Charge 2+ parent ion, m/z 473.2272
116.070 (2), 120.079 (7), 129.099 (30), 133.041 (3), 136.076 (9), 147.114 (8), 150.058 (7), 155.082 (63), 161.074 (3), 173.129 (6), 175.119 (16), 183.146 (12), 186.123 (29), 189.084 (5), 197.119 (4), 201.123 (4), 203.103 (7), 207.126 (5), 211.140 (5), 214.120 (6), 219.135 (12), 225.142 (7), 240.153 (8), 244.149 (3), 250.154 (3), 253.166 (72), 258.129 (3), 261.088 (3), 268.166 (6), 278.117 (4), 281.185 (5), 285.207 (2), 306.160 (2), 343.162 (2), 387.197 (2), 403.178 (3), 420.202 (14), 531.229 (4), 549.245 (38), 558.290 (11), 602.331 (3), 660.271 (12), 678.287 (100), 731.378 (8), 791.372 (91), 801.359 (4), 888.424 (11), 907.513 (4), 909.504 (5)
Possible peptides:
1. GPLEENMR 0.99
Modifications: none; Elemental formula: C38H64N12O14S; Precursor mass error: +1.4 ppm; Bonds covered: 7 of 7; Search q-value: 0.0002
Matched peaks: y1 = 175.119 | y2 = 306.160 | y3 = 420.202 | y4 = 549.245 | y5 = 678.287 | y6 = 791.372 | y7 = 888.424 | b2 = 155.082 | b3 = 268.166 | y3-NH3 = 403.178 | y4-H2O = 531.229 | y5-H2O = 660.271 | b3-H2O = 250.154

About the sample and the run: Cleaved with trypsin.